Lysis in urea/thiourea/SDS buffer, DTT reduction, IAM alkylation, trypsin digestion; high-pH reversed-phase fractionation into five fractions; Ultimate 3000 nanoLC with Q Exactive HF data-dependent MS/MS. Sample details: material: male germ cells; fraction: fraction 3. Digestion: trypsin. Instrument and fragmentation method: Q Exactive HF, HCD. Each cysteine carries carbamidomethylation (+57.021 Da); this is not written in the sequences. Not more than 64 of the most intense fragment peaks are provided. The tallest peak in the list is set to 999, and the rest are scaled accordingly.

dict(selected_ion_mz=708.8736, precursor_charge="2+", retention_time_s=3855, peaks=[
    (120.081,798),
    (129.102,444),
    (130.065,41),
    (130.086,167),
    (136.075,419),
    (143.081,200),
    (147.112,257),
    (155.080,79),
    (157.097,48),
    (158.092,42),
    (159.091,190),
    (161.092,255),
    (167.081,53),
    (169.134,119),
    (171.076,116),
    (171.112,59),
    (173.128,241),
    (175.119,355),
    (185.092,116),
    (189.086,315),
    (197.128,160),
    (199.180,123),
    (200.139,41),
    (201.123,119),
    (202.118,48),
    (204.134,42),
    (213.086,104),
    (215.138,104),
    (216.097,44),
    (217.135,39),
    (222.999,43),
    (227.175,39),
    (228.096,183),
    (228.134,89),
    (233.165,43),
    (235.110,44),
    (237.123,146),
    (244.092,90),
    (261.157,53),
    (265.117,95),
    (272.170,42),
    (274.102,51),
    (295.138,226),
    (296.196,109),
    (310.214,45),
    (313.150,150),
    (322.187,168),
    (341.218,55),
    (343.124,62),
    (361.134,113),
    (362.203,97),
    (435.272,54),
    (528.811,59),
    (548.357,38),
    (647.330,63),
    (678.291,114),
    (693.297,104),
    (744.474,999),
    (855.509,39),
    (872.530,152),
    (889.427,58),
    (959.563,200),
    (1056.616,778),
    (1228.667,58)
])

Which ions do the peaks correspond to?
175.119 y1, 322.187 y2, 435.272 y3, 548.357 y4, 744.474 y6, 872.530 y7, 959.563 y8, 1056.616 y9, 528.811 y9 2+, 1228.667 y11, 189.086 b2, 361.134 b4, 158.092 y1-NH3, 855.509 y7-NH3, 171.076 b2-H2O, 228.096 b3-H2O, 343.124 b4-H2O, 161.092 a2, 157.097 internal PS-CO, 167.081 internal PS-H2O, 169.134 internal PV-CO, 185.092 internal PS, 197.128 internal PV, 199.180 internal LL-CO, 213.086 internal DP, 216.097 internal SQ, 227.175 internal LL, 233.165 internal LF-CO, 261.157 internal LF, 274.102 internal TGD, 295.138 internal PSQ-H2O, 310.214 internal PVL, 313.150 internal PSQ, 120.081 F immonium

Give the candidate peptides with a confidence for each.
STGDPSQPVLLFR
Confidence: 99%

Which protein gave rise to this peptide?
Inosine triphosphate pyrophosphatase (Itpa, Q9D892), residues 121 to 133.

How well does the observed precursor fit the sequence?
Theory gives m/z 708.8777; the error is then -5.8 ppm.

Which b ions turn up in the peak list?
b2 and b4.

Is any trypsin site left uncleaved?
Missed cleavages: none.